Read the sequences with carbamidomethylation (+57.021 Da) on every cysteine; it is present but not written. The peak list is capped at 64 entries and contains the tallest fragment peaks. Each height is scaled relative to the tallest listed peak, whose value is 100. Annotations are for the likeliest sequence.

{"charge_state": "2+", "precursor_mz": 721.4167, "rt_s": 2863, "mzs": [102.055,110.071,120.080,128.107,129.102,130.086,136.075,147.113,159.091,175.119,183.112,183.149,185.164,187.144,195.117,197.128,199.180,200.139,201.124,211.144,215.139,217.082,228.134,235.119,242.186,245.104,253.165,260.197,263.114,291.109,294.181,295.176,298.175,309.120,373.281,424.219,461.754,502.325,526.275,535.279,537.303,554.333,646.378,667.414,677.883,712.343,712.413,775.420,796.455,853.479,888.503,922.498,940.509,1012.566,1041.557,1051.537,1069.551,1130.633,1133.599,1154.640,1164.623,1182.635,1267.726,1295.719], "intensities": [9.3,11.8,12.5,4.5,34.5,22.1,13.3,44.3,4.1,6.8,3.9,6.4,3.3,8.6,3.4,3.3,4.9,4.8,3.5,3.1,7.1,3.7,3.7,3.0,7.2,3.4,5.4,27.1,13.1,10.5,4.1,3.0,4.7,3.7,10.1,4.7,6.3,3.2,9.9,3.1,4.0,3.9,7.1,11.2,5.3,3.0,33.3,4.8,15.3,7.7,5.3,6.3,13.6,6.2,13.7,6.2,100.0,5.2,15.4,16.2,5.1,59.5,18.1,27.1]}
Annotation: y1 +K = 147.113, y2 +I = 260.197, y3 +L = 373.281, y4 +E = 502.325, y6 +GS = 646.378, y7 +E = 775.420, y8 +L = 888.503, y10 +EL = 1130.633, b4 = 554.333, b5 +L = 667.414, b6 +E = 796.455, b7 +G = 853.479, b8 +S = 940.509, b9 +E = 1069.551, b9++ = 535.279, b10 +L = 1182.635, b11 +I = 1295.719, y1-H2O = 129.102, y1-NH3 = 130.086, y2-H2O = 242.186, b2-NH3 = 295.176, b3-NH3 = 424.219, b4-NH3 = 537.303, b8-H2O = 922.498, b8-H2O++ = 461.754, b9-H2O = 1051.537, b9-H2O++ = 526.275, b10-H2O = 1164.623, a1 = 128.107, a9 = 1041.557, a10 = 1154.640, a11 = 1267.726, parent-H2O++ = 712.413, internal-SE = 217.082, Imm-E = 102.055
Putative peptide: [Acetyl]-IRELLEGSELIK
Probability: 0.80
Precursor neutral mass: 1440.819 Da

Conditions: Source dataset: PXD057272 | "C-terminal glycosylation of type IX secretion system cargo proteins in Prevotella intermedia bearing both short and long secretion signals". Species of origin: Prevotella intermedia ATCC 25611 = DSM 20706. Conditions of this sample: strain: ATCC 25611; medium: brain-heart infusion and tryptic soy broth with hemin, vitamin K and cysteine; time: 24 h growth. Peptides were produced with trypsin as the protease. Analysis was carried out on Orbitrap Fusion Lumos.